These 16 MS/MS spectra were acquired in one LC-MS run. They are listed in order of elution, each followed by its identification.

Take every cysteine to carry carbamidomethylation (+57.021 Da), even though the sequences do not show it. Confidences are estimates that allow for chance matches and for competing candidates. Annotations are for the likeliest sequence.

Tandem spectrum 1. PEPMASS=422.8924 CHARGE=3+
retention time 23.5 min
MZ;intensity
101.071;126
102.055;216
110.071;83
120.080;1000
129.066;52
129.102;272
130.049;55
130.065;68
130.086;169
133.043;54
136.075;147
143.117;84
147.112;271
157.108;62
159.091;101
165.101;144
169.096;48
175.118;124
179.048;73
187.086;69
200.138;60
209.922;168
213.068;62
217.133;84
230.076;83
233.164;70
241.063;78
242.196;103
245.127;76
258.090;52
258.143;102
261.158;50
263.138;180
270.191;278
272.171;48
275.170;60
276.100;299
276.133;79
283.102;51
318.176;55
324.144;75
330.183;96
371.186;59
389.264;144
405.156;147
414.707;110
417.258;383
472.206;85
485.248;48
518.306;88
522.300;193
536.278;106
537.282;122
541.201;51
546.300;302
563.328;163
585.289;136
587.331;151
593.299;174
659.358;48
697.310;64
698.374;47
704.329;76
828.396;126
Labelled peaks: 147.112 y1 +K, 275.170 y2 +Q, 536.278 y4 +NF, 593.299 y5 +G, 270.191 b2 +RL, 417.258 b3 +F, 546.300 b4 +E, 129.102 y1-H2O, 130.086 y1-NH3, 258.143 y2-NH3, 704.329 y6-NH3, 828.396 b7-NH3, 242.196 a2, 389.264 a3, 518.306 a4, 233.164 int. LF-CO, 261.158 int. LF, 276.133 int. FQ, 101.071 Imm-Q, 102.055 Imm-E, 120.080 Imm-F
Assignment: RLFEQGNFQK, probability 0.99
PTMs: none

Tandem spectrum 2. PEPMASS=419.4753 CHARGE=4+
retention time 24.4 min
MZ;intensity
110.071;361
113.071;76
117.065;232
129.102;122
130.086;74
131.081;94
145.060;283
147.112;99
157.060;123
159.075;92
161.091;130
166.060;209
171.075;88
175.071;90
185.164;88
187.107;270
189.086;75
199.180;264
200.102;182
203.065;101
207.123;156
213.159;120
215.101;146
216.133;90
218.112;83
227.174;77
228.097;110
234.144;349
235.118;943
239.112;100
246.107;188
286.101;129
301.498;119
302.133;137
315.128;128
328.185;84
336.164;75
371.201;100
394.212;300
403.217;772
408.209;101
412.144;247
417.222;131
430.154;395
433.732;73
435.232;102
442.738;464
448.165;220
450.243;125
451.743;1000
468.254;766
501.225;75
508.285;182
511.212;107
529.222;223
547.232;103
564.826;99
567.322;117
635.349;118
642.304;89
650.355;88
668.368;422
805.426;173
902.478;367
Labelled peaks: 147.112 y1 +K, 234.144 y2 +S, 371.201 y3 +H, 468.254 y4 +P, 567.322 y5 +V, 668.368 y6 +T, 805.426 y7 +H, 403.217 y7(2+), 902.478 y8 +P, 451.743 y8(2+), 301.498 y8(3+), 508.285 y9(2+) +L, 564.826 y10(2+) +I, 145.060 b2 +SG, 246.107 b3 +T, 448.165 b5 +SD, 547.232 b6 +V, 129.102 y1-H2O, 130.086 y1-NH3, 216.133 y2-H2O, 450.243 y4-H2O, 650.355 y6-H2O, 394.212 y7-H2O(2+), 442.738 y8-H2O(2+), 228.097 b3-H2O, 315.128 b4-H2O, 430.154 b5-H2O, 529.222 b6-H2O, 642.304 b7-H2O, 117.065 a2, 218.112 a3, 131.081 int. GT-CO, 159.075 int. GT, 161.091 int. TS-CO, 171.075 int. TS-H2O, 175.071 int. SD-CO, 185.164 int. VI-CO, 187.107 int. DV-CO, 189.086 int. TS, 199.180 int. IL-CO, 203.065 int. SD, 207.123 int. PH-CO, 213.159 int. VI, 215.101 int. DV, 227.174 int. IL, 235.118 int. PH, 239.112 int. HT, 302.133 int. SDV, 328.185 int. DVI, 336.164 int. PHT, 435.232 int. PHTV, 110.071 Imm-H
Assignment: SGTSDVILPHTVPHSK, probability 0.99
PTMs: none

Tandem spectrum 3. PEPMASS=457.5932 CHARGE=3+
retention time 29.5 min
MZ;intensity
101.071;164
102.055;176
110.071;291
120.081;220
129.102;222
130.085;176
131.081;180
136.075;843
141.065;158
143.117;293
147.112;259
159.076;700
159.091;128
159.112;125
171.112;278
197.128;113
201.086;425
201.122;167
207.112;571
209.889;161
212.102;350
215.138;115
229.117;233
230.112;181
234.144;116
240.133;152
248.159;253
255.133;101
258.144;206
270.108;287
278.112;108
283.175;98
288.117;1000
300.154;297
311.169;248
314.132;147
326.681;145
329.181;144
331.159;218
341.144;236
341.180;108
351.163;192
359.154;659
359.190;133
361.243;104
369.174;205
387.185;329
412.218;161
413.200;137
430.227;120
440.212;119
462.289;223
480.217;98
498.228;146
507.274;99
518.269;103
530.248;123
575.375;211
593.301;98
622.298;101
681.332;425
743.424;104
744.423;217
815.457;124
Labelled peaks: 147.112 y1 +K, 248.159 y2 +T, 361.243 y3 +L, 462.289 y4 +T, 575.375 y5 +L, 498.228 b5, 129.102 y1-H2O, 130.085 y1-NH3, 743.424 y7-NH3, 480.217 b5-H2O, 593.301 b6-H2O, 101.071 Imm-Q, 110.071 Imm-H
Assignment: TTHASLGQLTLTK, probability 0.90
PTMs: none

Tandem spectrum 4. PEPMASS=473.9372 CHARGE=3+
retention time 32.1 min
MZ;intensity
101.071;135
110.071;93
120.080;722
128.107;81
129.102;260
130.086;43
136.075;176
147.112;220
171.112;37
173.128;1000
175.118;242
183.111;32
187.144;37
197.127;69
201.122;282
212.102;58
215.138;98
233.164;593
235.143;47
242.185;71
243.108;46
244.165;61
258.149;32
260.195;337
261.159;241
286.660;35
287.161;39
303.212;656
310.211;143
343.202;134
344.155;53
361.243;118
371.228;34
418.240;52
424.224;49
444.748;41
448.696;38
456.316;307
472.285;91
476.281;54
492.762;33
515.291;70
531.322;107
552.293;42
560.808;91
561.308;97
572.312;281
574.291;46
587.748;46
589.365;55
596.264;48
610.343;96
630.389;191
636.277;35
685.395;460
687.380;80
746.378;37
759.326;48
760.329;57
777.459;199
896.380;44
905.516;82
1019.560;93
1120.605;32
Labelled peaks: 175.118 y1 +R, 303.212 y2 +K, 418.240 y3 +D, 531.322 y4 +L, 630.389 y5 +V, 777.459 y6 +F, 905.516 y7 +Q, 1019.560 y8 +N, 1120.605 y9 +T, 560.808 y9(2+), 610.343 y10(2+) +V, 201.122 b2 +TV, 444.748 y7-NH3(2+), 552.293 y9-NH3(2+), 183.111 b2-H2O, 173.128 a2, 243.108 int. NQ, 344.155 int. TNQ, 101.071 Imm-Q, 120.080 Imm-F, 561.308 y9(2+)+i
Assignment: TVVTNQFVLDKR, probability 0.99
PTMs: none

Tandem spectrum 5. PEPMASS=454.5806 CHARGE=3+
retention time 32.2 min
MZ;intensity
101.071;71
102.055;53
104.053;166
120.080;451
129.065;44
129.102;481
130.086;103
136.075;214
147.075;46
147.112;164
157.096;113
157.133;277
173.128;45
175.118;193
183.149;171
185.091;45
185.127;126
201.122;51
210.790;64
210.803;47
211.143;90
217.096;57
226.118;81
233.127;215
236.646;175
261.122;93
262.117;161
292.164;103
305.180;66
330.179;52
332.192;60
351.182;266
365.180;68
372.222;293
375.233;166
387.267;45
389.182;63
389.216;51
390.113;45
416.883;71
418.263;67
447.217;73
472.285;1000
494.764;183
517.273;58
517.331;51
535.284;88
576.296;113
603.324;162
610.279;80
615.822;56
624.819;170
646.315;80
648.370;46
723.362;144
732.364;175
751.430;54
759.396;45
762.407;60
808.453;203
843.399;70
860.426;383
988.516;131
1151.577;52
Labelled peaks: 175.118 y1 +R, 375.233 y3 +SI, 472.285 y4 +P, 236.646 y4(2+), 603.324 y5 +M, 732.364 y6 +E, 860.426 y7 +Q, 988.516 y8 +K, 494.764 y8(2+), 330.179 y8(3+), 1151.577 y9 +Y, 576.296 y9(2+), 624.819 y10(2+) +P, 416.883 y10(3+), 211.143 b2 +LP, 759.396 b6, 843.399 y7-NH3, 615.822 y10-H2O(2+), 183.149 a2, 157.096 int. PS-CO, 173.128 int. SI-CO, 185.091 int. PS, 201.122 int. SI, 233.127 int. PY-CO, 261.122 int. PY, 292.164 int. YK, 389.216 int. PYK, 517.273 int. PYKQ, 646.315 int. PYKQE, 101.071 Imm-Q, 102.055 Imm-E, 104.053 Imm-M, 136.075 Imm-Y
Assignment: LPYKQEMPSIR, probability 0.99
PTMs: none

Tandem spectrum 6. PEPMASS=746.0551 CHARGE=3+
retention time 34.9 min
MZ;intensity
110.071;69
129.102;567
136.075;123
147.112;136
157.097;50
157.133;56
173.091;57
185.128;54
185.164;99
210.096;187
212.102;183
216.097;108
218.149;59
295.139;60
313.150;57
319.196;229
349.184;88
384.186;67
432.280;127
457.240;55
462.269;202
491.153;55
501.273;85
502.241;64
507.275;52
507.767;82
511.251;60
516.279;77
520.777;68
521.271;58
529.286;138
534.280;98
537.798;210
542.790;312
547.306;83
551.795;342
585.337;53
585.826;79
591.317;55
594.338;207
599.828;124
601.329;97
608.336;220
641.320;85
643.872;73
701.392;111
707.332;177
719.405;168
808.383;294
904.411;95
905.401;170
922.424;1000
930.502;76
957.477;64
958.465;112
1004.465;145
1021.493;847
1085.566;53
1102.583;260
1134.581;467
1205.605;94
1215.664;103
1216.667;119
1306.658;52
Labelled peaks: 147.112 y1 +K, 218.149 y2 +A, 319.196 y3 +T, 432.280 y4 +L, 547.306 y5 +D, 707.332 y6 +C, 808.383 y7 +T, 922.424 y8 +N, 1021.493 y9 +V, 511.251 y9(2+), 1134.581 y10 +I, 1205.605 y11 +A, 1306.658 y12 +T, 349.184 b3 +KGY, 462.269 b4 +L, 719.405 b6 +KE, 930.502 b8 +PN, 516.279 b9(2+) +T, 1102.583 b10 +A, 551.795 b10(2+), 1215.664 b11 +I, 608.336 b11(2+), 129.102 y1-H2O, 904.411 y8-H2O, 905.401 y8-NH3, 1004.465 y9-NH3, 502.241 y9-H2O(2+), 701.392 b6-H2O, 457.240 b8-NH3(2+), 507.275 b9-H2O(2+), 507.767 b9-NH3(2+), 1085.566 b10-NH3, 542.790 b10-H2O(2+), 599.828 b11-NH3(2+), 157.133 int. AI-CO, 173.091 int. TA, 185.128 int. AI, 212.102 int. PN, 216.097 int. NT, 295.139 int. PNT-H2O, 313.150 int. PNT, 384.186 int. PNTA, 491.153 int. NTCD, 136.075 Imm-Y, 1216.667 b11+i
Assignment: KGYLKEPNTAIVNTCDLTAK, probability 0.90
PTMs: only the fixed ones

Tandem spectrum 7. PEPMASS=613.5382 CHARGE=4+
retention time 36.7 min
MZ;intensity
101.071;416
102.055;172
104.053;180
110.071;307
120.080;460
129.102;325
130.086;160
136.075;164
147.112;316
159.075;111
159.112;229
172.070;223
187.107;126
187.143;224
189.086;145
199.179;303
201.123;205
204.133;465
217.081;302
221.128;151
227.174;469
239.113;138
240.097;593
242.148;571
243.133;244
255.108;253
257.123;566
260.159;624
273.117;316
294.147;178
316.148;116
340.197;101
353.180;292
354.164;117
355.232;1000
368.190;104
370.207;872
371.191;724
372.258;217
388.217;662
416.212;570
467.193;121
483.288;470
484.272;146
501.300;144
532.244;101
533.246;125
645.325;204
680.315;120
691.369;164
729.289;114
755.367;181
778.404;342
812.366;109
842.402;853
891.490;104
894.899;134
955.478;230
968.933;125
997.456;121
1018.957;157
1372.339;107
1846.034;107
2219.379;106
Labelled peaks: 147.112 y1 +K, 204.133 y2 +G, 416.212 y4 +PD, 894.899 y17(2+), 1018.957 y19(2+) +TF, 187.107 b2 +VS, 316.148 b3 +E, 129.102 y1-H2O, 130.086 y1-NH3, 645.325 b6-H2O, 159.112 a2, 255.108 int. GSQ-H2O, 273.117 int. GSQ, 101.071 Imm-Q, 102.055 Imm-E, 110.071 Imm-H, 120.080 Imm-F
Assignment: VSEVTFAHELGHGFGSQHDPDGK, probability 0.90
PTMs: none

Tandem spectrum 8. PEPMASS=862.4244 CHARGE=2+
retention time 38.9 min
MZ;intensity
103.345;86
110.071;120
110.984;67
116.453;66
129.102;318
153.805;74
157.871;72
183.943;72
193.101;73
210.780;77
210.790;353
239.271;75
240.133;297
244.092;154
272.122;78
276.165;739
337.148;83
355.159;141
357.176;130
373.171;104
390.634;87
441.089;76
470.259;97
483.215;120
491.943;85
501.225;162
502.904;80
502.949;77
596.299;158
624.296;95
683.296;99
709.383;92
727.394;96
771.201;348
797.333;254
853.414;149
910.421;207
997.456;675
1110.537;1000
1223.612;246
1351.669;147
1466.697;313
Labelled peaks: 276.165 y2 +TR, 683.296 y5 +YED, 797.333 y6 +N, 910.421 y7 +I, 997.456 y8 +S, 1110.537 y9 +L, 1223.612 y10 +I, 1351.669 y11 +Q, 1466.697 y12 +D, 373.171 b3 +EKD, 501.225 b4 +Q, 727.394 b6 +IL, 240.133 b2-H2O, 355.159 b3-H2O, 483.215 b4-H2O, 596.299 b5-H2O, 709.383 b6-H2O, 853.414 precursor-H2O(2+), 244.092 int. DQ, 357.176 int. DQI, 470.259 int. DQIL
Assignment: EKDQILSINYEDTR, probability 0.90
PTMs: none

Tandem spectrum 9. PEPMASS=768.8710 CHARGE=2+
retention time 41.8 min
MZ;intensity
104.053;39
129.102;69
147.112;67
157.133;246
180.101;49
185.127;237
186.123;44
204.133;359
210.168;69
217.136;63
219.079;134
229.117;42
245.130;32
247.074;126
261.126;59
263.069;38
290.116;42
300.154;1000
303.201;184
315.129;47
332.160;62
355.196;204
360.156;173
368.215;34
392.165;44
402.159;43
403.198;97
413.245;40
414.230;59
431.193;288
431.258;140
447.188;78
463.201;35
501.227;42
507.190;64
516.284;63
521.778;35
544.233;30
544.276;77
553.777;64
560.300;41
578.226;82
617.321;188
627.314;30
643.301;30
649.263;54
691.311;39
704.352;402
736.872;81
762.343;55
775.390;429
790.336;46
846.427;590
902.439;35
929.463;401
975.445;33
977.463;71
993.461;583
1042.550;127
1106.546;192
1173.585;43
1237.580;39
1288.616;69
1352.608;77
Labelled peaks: 147.112 y1 +K, 204.133 y2 +G, 303.201 y3 +V, 431.258 y4 +Q, 560.300 y5 +E, 617.321 y6 +G, 704.352 y7 +S, 775.390 y8 +A, 846.427 y9 +A, 993.461 y10 +M(+15.99), 1106.546 y11 +I, 553.777 y11(2+), 1237.580 y12 +M, 1352.608 y13 +D, 185.127 b2 +AL, 300.154 b3 +D, 431.193 b4 +M, 544.276 b5 +I, 691.311 b6 +M(+15.99), 762.343 b7 +A, 129.102 y1-H2O, 186.123 y2-H2O, 413.245 y4-H2O, 414.230 y4-NH3, 929.463 y10-CH4SO, 975.445 y10-H2O, 1042.550 y11-CH4SO, 521.778 y11-CH4SO(2+), 1173.585 y12-CH4SO, 1288.616 y13-CH4SO, 627.314 b6-CH4SO, 157.133 a2, 403.198 a4, 516.284 a5, 736.872 precursor-CH4SO(2+), 217.136 int. MI-CO, 219.079 int. M(+15.99)A, 229.117 int. LD, 245.130 int. MI, 247.074 int. DM, 261.126 int. IM(+15.99), 290.116 int. M(+15.99)AA, 315.129 int. GEQ, 332.160 int. IM(+15.99)A, 360.156 int. LDM, 392.165 int. MIM(+15.99), 402.159 int. SGEQ, 463.201 int. MIM(+15.99)A, 507.190 int. DMIM(+15.99), 104.053 Imm-M
Assignment: ALDMIM(+15.99)AASGEQVGK, probability 0.99
PTMs: oxidation on M6

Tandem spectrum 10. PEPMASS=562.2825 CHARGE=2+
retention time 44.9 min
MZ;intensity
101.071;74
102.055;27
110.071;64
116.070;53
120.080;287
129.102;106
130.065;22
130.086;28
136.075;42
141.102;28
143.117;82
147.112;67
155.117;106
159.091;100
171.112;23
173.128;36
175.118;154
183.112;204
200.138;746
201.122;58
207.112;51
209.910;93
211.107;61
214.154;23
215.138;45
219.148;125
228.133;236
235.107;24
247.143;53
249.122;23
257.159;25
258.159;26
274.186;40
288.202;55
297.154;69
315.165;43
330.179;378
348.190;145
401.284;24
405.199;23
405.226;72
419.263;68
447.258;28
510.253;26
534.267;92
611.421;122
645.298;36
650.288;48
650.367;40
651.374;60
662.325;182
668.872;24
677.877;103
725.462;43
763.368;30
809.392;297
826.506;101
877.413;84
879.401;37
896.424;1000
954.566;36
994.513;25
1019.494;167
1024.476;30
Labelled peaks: 175.118 y1 +R, 274.186 y2 +V, 405.226 y3 +M, 534.267 y4 +E, 662.325 y5 +Q, 809.392 y6 +F, 405.199 y6(2+), 896.424 y7 +S, 228.133 b2 +NL, 315.165 b3 +S, 257.159 y2-NH3, 645.298 y5-NH3, 879.401 y7-NH3, 211.107 b2-NH3, 297.154 b3-H2O, 200.138 a2, 173.128 int. LS-CO, 183.112 int. LS-H2O, 201.122 int. LS, 207.112 int. SF-CO, 235.107 int. SF, 330.179 int. LSF-H2O, 348.190 int. LSF, 101.071 Imm-Q, 102.055 Imm-E, 120.080 Imm-F
Assignment: NLSFQEMVR, probability 0.99
PTMs: none

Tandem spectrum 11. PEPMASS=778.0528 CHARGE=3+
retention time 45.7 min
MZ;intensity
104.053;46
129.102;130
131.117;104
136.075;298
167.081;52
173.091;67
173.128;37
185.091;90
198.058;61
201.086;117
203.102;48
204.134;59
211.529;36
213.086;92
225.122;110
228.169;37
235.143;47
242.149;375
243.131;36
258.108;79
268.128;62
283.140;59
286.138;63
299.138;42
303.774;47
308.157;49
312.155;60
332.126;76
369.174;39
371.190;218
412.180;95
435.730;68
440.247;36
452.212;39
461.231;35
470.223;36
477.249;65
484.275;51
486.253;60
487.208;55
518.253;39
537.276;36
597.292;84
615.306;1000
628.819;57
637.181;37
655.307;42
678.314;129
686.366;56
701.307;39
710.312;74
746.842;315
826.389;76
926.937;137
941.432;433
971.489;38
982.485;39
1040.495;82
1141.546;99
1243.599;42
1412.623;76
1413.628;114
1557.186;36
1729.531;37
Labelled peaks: 204.134 y2 +GK, 461.231 y4 +QE, 518.253 y5 +G, 615.306 y6 +P, 308.157 y6(2+), 941.432 y8 +YY, 1040.495 y9 +V, 1141.546 y10 +T, 242.149 b2 +LQ, 371.190 b3 +E, 484.275 b4 +I, 686.366 b6 +TT, 129.102 y1-H2O, 597.292 y6-H2O, 225.122 b2-NH3, 971.489 b9-H2O, 185.091 int. TT-H2O, 203.102 int. TT, 243.131 int. EI, 258.108 int. QE, 283.140 int. PGQ, 412.180 int. PGQE, 136.075 Imm-Y
Assignment: LQEITTTTTTTTVYYPGQEGK, probability 0.90
PTMs: none
Probable second peptide in the scan: AEMM(+15.99)PDVKPDMSGVTQFDSTK, 3+, precursor 777.35. Ions: 201.086 b2, 332.126 b3, 826.389 y7, 982.485 y9, 1412.623 y13

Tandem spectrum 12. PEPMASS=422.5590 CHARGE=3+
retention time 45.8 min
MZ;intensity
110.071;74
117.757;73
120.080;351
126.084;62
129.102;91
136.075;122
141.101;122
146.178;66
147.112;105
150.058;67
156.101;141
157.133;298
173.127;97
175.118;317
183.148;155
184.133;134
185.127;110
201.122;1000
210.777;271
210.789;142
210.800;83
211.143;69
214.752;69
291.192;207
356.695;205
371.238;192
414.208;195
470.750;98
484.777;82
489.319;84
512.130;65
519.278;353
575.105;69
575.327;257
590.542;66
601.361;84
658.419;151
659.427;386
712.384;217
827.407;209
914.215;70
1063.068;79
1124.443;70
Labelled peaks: 175.118 y1 +R, 371.238 y3 +PV, 575.327 y5 +GF, 712.384 y6 +H, 356.695 y6(2+), 827.407 y7 +D, 414.208 y7(2+), 470.750 y8(2+) +L, 519.278 y9(2+) +P, 201.122 a2, 183.148 int. IP-CO, 211.143 int. IP, 110.071 Imm-H, 120.080 Imm-F
Assignment: DIPLDHGFPVR, probability 0.99
PTMs: none

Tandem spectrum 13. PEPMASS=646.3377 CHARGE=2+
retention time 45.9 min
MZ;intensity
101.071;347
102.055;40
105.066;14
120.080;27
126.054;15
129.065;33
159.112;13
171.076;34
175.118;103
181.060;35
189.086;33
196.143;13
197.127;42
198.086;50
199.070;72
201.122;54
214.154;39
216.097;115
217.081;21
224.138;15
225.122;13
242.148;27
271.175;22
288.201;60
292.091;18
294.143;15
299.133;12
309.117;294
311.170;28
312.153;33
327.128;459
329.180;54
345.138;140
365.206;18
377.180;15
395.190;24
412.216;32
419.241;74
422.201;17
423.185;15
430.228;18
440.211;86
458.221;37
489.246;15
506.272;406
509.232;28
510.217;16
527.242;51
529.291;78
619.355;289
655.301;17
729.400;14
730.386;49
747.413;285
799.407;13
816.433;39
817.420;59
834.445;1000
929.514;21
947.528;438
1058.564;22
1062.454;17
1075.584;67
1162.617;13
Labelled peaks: 175.118 y1 +R, 288.201 y2 +L, 419.241 y3 +M, 506.272 y4 +S, 619.355 y5 +I, 747.413 y6 +Q, 834.445 y7 +S, 947.528 y8 +L, 1075.584 y9 +Q, 1162.617 y10 +S, 217.081 b2 +ES, 345.138 b3 +Q, 458.221 b4 +L, 271.175 y2-NH3, 489.246 y4-NH3, 729.400 y6-H2O, 730.386 y6-NH3, 365.206 y6-H2O(2+), 816.433 y7-H2O, 817.420 y7-NH3, 929.514 y8-H2O, 1058.564 y9-NH3, 529.291 y9-H2O(2+), 199.070 b2-H2O, 327.128 b3-H2O, 440.211 b4-H2O, 527.242 b5-H2O, 655.301 b6-H2O, 102.055 a1, 189.086 a2, 430.228 a4, 198.086 int. SQ-H2O, 201.122 int. LS, 214.154 int. QL-CO, 216.097 int. SQ, 242.148 int. QL, 311.170 int. SQL-H2O, 329.180 int. SQL, 101.071 Imm-Q
Assignment: ESQLSQISMLR, probability 0.99
PTMs: none

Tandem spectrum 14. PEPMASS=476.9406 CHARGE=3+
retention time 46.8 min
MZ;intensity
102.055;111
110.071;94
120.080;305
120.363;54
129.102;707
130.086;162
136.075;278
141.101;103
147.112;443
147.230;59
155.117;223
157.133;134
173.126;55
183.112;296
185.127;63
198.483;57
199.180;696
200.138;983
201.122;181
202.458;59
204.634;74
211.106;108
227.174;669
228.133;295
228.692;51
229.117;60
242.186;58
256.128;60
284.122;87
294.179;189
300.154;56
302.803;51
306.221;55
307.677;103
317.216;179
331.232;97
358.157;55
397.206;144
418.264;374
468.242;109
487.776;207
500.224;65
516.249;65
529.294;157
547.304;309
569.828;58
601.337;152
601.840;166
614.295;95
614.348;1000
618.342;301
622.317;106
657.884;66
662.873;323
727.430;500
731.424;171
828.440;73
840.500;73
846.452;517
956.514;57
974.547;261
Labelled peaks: 147.112 y1 +K, 317.216 y3 +GL, 418.264 y4 +T, 547.304 y5 +E, 618.342 y6 +A, 731.424 y7 +L, 846.452 y8 +D, 974.547 y9 +K, 487.776 y9(2+), 601.337 y11(2+) +NI, 657.884 y12(2+) +L, 228.133 b2 +NL, 129.102 y1-H2O, 130.086 y1-NH3, 242.186 y2-H2O, 201.122 y4-NH3(2+), 529.294 y5-H2O, 828.440 y8-H2O, 211.106 b2-NH3, 200.138 a2, 300.154 int. DLA, 102.055 Imm-E, 601.840 y11(2+)+i
Assignment: NLNIKDLAETGLK, probability 0.99
PTMs: none

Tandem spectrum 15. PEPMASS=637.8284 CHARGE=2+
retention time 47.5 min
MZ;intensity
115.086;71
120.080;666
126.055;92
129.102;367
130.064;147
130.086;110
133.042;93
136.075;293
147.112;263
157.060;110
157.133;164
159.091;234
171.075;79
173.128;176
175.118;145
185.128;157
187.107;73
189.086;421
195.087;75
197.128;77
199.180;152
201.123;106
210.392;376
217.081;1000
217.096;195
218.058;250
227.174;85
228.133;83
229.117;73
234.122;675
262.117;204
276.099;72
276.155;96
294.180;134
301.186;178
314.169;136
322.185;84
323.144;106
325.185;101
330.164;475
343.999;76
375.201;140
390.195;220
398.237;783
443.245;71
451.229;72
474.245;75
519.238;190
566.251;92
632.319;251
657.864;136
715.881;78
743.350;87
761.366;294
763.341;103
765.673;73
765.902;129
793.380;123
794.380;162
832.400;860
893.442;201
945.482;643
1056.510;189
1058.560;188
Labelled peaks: 147.112 y1 +K, 276.155 y2 +E, 390.195 y3 +N, 519.238 y4 +E, 632.319 y5 +L, 761.366 y6 +E, 832.400 y7 +A, 945.482 y8 +L, 1058.560 y9 +I, 217.081 b2 +SE, 330.164 b3 +I, 443.245 b4 +L, 129.102 y1-H2O, 130.086 y1-NH3, 743.350 y6-H2O, 189.086 a2, 314.169 int. LAE
Assignment: SEILAELENEK, probability 0.99
PTMs: none

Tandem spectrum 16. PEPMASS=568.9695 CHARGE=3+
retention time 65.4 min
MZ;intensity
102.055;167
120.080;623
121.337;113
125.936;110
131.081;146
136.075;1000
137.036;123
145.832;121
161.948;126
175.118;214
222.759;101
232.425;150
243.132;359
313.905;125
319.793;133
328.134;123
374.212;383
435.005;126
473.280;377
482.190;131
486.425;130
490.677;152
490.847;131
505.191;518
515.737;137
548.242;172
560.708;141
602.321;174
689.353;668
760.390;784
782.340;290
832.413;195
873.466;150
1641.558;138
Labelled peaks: 175.118 y1 +R, 374.212 y3 +AQ, 473.280 y4 +V, 602.321 y5 +E, 689.353 y6 +S, 760.390 y7 +A, 873.466 y8 +L, 832.413 b8, 102.055 Imm-E, 136.075 Imm-Y
Assignment: ADVLQAAYLASEVAQR, probability 0.90
PTMs: none

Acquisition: Sample from Actinia fragacea. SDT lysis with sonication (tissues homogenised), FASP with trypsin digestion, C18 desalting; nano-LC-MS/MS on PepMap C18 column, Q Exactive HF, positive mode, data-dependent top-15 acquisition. The sample: extract: SDT buffer protein extract, trypsin digest. Digested with trypsin. The experiment used Q Exactive HF as its mass spectrometer.